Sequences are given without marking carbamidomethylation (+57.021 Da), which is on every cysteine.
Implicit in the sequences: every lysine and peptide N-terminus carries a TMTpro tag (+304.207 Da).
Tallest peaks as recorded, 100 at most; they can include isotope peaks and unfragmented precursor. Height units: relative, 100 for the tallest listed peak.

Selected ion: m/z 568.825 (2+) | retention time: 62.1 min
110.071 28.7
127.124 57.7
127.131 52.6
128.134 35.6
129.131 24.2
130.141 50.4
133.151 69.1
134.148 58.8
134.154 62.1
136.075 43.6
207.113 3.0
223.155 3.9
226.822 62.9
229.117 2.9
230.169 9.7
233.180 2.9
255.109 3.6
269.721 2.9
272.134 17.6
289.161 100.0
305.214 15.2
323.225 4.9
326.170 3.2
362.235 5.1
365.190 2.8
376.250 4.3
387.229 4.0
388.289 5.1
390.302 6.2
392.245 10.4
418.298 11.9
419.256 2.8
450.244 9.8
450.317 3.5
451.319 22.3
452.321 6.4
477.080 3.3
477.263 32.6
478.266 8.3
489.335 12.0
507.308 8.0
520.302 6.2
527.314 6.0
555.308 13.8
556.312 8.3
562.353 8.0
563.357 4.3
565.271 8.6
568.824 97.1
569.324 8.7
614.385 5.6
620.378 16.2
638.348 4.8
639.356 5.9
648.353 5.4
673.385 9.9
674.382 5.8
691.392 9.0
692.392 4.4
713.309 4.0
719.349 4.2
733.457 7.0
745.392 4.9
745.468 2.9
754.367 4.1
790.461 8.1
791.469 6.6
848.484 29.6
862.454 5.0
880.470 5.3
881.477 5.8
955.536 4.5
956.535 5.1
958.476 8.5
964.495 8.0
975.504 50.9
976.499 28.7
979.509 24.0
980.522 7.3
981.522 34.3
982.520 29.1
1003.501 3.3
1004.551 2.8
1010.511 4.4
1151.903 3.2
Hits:
1. LAMLDNR (confidence 0.85)
Elemental formula: C42[13C]7H86N12[15N]2O14S
Monoisotopic mass: 1135.6344 Da
Bond coverage: 5 of 6
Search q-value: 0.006
Order taken from the database: N6-R7
Fragment annotation: 289.161 y2, 568.824 precursor++, 133.151 reporter, 134.154 reporter, 134.148 reporter, 127.124 reporter, 127.131 reporter, 130.141 reporter, 128.134 reporter, 848.484 b5, 129.131 reporter, 272.134 y2-NH3, 620.378 b3, 305.214 tag ion, 489.335 b2, 418.298 b1, 569.324 precursor++ iso1, 733.457 b4, 390.302 a1, 719.349 y6

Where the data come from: The digestion used trypsin. Data were collected on Orbitrap Fusion Lumos.